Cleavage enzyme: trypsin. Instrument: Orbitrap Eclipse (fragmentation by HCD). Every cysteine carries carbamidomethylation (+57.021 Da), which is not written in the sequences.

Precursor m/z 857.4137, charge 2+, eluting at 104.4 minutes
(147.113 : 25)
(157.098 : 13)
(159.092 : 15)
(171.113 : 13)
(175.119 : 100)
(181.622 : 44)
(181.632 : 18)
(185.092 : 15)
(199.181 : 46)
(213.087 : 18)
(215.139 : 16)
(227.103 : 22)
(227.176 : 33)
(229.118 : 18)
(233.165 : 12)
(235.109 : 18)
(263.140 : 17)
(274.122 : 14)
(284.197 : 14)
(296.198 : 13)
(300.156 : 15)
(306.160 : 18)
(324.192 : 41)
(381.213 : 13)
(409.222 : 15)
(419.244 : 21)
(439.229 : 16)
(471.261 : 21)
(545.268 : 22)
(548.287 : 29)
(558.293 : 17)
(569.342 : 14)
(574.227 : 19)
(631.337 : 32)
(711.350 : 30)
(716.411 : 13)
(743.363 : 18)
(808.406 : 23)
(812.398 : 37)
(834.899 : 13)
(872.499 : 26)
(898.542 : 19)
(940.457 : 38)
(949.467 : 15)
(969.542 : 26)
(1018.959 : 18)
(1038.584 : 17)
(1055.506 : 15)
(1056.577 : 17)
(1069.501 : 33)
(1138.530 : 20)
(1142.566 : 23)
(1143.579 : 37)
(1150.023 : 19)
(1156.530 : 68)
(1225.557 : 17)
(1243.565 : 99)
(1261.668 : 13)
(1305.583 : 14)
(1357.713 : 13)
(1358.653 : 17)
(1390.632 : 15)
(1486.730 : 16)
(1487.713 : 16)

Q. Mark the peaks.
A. y1 = 175.119; int(FS) = 235.109; a3 = 296.198; y2 = 306.160; b3 = 324.192; y3 = 419.244; b4 = 471.261; y4 = 548.287; b5 = 558.293; y5 = 711.350; y12-18^2 = 743.363; y6 = 812.398; y7 = 940.457; y8 = 1069.501; y9-18 = 1138.530; y9 = 1156.530; y10-18 = 1225.557; y10 = 1243.565; y11 = 1390.632

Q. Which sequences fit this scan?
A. [Gln->pyro-Glu]-QVIFSSEQTYELMR
Reliability: 0.99
Alternative assignments: none close